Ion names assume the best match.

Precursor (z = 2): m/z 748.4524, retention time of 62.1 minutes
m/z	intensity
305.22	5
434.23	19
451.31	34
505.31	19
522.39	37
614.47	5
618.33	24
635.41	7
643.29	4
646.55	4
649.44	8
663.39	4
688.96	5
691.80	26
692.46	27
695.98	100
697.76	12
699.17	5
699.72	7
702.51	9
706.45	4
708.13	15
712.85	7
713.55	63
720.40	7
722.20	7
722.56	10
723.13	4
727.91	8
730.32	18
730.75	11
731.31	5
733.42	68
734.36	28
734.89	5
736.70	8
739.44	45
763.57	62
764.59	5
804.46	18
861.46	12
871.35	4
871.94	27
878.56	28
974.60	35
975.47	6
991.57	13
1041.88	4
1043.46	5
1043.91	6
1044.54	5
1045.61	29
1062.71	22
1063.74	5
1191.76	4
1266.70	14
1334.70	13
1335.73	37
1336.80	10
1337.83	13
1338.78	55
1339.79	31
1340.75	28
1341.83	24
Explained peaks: 434.23 (b1), 451.31 (y1), 505.31 (b2), 522.39 (y2), 618.33 (b3), 635.41 (y3), 692.46 (y4), 733.42 (b4), 734.36 (b4 isotope), 739.44 (precursor-H2O++), 763.57 (y5), 764.59 (y5 isotope), 804.46 (b5), 861.46 (b6), 878.56 (y6), 974.60 (b7), 975.47 (b7 isotope), 991.57 (y7), 1045.61 (b8), 1062.71 (y8), 1063.74 (y8 isotope)
Assignment: (tmtpro)-EAIDAGIAK(tmtpro) (prob. 0.99)
PTMs: a TMTpro tag on the N-terminus and a TMTpro tag on K9
Monoisotopic mass: 1494.8903 Da
Precursor error: -0.0 ppm
Matched intensity: 46%
Backbone bonds with an ion: 8 of 8
Protein match: tRNA pseudouridine synthase B (truB, A0A291QGZ2)
Position in protein: 104-112
Neutral mass: 1494.890 Da
Residues whose order the peaks leave open: none

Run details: Sample: Streptomyces formicae. Conditions of this sample: material: whole-cell biomass; medium: SFM agar; time: 5 days growth. Protease for the digest: trypsin. Recorded with CID fragmentation (instrument: Orbitrap Eclipse). Fragment masses are of low resolution, good to about 0.5 m/z.